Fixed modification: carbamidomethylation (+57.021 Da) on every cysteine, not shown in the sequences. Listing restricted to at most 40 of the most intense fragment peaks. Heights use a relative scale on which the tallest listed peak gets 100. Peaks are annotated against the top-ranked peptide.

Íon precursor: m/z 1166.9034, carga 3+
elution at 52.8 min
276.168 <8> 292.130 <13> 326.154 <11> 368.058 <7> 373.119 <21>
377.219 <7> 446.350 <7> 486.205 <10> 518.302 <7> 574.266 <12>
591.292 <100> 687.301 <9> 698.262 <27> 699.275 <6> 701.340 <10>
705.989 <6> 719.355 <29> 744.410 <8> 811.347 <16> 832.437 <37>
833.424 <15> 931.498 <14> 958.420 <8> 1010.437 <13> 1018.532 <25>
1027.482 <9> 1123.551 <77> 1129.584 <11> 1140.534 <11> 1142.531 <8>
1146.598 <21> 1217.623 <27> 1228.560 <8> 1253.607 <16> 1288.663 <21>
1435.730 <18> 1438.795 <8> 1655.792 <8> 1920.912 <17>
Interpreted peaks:
- y2, 276.17
- b3, 292.13
- internal PPM, 326.15
- internal PCD, 373.12
- b5, 518.30
- y5-NH3, 574.27
- y5, 591.29
- internal PPMPCD, 698.26
- y6-H2O, 701.34
- y6, 719.36
- y7, 832.44
- y8, 931.50
- y9, 1018.53
- y20++, 1123.55
- y10-NH3, 1129.58
- b10, 1140.53
- y10, 1146.60
- y11, 1217.62
- b11, 1253.61
- y12, 1288.66
- y13, 1435.73
- y17, 1920.91
Possible identities:
1. GYALLNYMDVLPPMPCDLFAAQSVLQPSMTR - high, 99%
Modifications: only the fixed ones
Elemental formula: C156H244N38O45S4
Theoretical neutral mass: 3497.6856 Da
Mass error: +0.8 ppm
Explained intensity: 78%
Cleavages seen: 15 of 30
Precursor neutral mass: 3497.688 Da

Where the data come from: In terms of species, the sample is from Toxoplasma gondii RH. Experimental condition: strain: RH TIR1; material: tachyzoites grown in human foreskin fibroblasts; genotype: VMP1 auxin-inducible degron, HA-tagged; treatment: no auxin (IAA); time: 48 h post-infection; extract: anti-HA immunoprecipitate. For digestion, trypsin was used. Mass spectrometer: Q Exactive HF. Fragmentation method: HCD.